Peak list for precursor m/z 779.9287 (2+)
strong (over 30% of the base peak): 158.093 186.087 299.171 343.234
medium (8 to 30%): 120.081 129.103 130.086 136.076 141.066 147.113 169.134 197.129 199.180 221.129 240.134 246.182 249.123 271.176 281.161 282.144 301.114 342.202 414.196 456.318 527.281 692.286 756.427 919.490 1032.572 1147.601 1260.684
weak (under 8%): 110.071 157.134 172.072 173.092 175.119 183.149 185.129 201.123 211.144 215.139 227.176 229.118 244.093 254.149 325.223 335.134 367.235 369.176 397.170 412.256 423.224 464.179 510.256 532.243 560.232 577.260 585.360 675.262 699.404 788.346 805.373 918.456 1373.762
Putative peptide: NALLDLYGNELPVK, 99%
Modified residues: none
Formula: C71H115N17O22
Calculated mass: 1557.8403 Da
Precursor error: +1.7 ppm
Intensity explained: 82%
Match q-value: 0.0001
Protein match: Mitochondrial Ribosomal Protein, Small (mrps-34, Q21601)
Position in protein: 187-200
Protein's organism: Caenorhabditis elegans
Order taken from the database: N1-A2
Fragment assignments: 147.113 y1, 246.182 y2, 343.234 y3, 456.318 y4, 585.360 y5, 699.404 y6, 756.427 y7, 919.490 y8, 1032.572 y9, 1147.601 y10, 1260.684 y11, 1373.762 y12, 186.087 b2, 299.171 b3, 412.256 b4, 527.281 b5, 129.103 y1-H2O, 130.086 y1-NH3, 325.223 y3-H2O, 281.161 b3-H2O, 282.144 b3-NH3, 510.256 b5-NH3, 158.093 a2, 271.176 a3, 157.134 internal AL-CO, 169.134 internal PV-CO, 172.072 internal GN, 183.149 internal LP-CO, 185.129 internal AL, 197.129 internal PV, 199.180 internal LL-CO, 201.123 internal LD-CO, 211.144 internal LP, 227.176 internal LL, 229.118 internal LD, 244.093 internal NE, 301.114 internal GNE, 335.134 internal YGN, 342.202 internal LLD, 414.196 internal GNEL, 464.179 internal YGNE, 136.076 imm(Y)

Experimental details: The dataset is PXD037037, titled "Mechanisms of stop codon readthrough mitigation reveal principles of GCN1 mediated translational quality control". The study's record names Caenorhabditis elegans and Homo sapiens. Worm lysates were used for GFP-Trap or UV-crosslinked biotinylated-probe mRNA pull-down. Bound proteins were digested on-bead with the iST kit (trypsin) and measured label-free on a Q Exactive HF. Digestion: trypsin. Instrument used: Q Exactive HF. Fragmentation used: HCD.